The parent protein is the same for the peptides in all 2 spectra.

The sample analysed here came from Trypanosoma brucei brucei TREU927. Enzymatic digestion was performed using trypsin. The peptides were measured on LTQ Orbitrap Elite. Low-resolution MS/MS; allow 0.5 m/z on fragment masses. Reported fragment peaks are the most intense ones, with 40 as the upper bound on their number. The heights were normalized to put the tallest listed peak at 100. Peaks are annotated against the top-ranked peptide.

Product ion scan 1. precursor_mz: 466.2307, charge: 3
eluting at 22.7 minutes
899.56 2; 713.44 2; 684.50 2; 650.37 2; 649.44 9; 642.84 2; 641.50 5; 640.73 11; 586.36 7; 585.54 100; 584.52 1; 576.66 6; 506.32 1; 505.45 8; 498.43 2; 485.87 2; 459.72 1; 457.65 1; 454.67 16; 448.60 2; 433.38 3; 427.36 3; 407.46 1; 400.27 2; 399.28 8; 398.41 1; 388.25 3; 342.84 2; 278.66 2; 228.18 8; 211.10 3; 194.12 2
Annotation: y3 399.28, y4 498.43, y5 684.50, y5^2 342.84, y8^2 505.45, y9^2 585.54, y10^2 649.44, y10^3 433.38, b2 228.18, b3 388.25, b6 713.44, b7 899.56, b2-NH3 211.10, y10-H2O^2 or y10-NH3^2 640.73, y3 M+1 400.27
Leading candidate: VQC[+57.0215]PVEWVSHR [0.99]

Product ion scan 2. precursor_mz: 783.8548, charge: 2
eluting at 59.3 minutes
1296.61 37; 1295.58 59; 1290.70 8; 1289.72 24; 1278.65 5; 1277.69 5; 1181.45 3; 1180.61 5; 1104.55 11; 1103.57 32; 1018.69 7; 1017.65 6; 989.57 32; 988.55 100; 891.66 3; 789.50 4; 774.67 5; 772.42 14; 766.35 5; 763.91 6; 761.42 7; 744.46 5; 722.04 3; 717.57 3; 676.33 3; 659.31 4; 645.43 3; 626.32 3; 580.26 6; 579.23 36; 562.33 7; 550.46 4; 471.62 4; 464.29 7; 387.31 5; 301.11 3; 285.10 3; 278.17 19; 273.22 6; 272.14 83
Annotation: y2 272.14, y3 387.31, y4 550.46, y8 988.55, y9 1103.57, y10 1289.72, y10^2 645.43, b2 278.17, b3 464.29, b4 579.23, b5 676.33, b6 789.50, b8 1017.65, b9 1180.61, b10 1295.58, b4-NH3 562.33, b5-NH3 659.31, b6-NH3 772.42, b10-H2O 1277.69, b4 M+1 580.26, y8 M+1 989.57, y9 M+1 1104.55, b9 M+1 1181.45, y10 M+1 1290.70, b10 M+1 1296.61
Leading candidate: YNWDPLPMYDPR [0.99]

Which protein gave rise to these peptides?
Uncharacterized protein (Tb10.26.0600, Q389K5).

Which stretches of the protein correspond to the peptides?
YNWDPLPMYDPR (18-29), VQCPVEWVSHR (86-96).

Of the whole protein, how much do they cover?
Coverage: 23 of 133 residues, 17%.